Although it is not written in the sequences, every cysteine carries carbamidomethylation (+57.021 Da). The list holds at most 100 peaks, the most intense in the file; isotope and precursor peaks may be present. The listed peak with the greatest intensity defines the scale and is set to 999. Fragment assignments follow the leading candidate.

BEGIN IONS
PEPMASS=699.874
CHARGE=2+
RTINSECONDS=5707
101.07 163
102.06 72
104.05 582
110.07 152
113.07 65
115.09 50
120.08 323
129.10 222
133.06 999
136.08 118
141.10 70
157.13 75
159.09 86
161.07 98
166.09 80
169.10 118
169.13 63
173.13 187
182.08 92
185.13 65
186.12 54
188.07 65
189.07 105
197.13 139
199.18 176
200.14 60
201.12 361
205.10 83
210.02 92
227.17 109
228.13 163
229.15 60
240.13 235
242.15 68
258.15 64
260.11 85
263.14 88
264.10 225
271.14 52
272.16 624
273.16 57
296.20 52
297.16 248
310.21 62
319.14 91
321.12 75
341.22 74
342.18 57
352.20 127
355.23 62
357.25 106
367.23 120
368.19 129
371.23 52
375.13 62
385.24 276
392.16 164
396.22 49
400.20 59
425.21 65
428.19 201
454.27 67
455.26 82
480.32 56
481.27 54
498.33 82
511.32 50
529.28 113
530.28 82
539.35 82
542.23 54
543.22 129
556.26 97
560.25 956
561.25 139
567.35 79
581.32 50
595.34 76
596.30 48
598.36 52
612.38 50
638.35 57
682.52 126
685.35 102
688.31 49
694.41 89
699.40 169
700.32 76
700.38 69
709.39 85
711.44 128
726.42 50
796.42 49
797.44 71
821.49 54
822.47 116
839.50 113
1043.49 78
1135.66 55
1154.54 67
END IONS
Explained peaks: y1 at 133.06, y6 at 560.25, b3 at 272.16, immonium M at 104.05, b2 at 201.12, b4 at 385.24, int GAPA at 297.16, int APA at 240.13, y2 at 264.10, int PAAGM at 428.19, a2 at 173.13, int IL-CO at 199.18, y4 at 392.16, int LN at 228.13, y6+i at 561.25, y6-NH3 at 543.22, b7 at 711.44, b4-H2O at 367.23, int AP at 169.10, b9-NH3 at 822.47, b9 at 839.50, int IL at 227.17, a4 at 357.25, int GM at 189.07, int GM-CO at 161.07, b7-NH3 at 694.41, int AGM at 260.11, b5 at 498.33, b6-NH3 at 595.34, y3 at 321.12, int LA-CO at 157.13, int ILN at 341.22, int AP-CO at 141.10, int LA at 185.13, y4-NH3 at 375.13, int LN-CO at 200.14, int NVGA at 342.18, b3+i at 273.16, b5-H2O at 480.32, b9-H2O at 821.49, int NVG at 271.14, y8 at 688.31
Peptide candidates:
- SLAILNVGAPAAGMN [firm, 99%]
Mods: none; Formula: C60H103N17O19S; Calculated mass: 1397.7337 Da; Share of listed intensity explained: 61%; Cleavages seen: 10 of 14; Organism: Homo sapiens; Neutral mass: 1397.733 Da

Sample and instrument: Derived from Homo sapiens. Sample conditions: material: prefrontal cortex, sarkosyl-insoluble filament extract; clinical group: FTLD-TDP type C; extract: sarkosyl-insoluble, chymotrypsin digest; fraction: 1. Protease: chymotrypsin. MS instrument: Q Exactive Plus | fragmentation: HCD.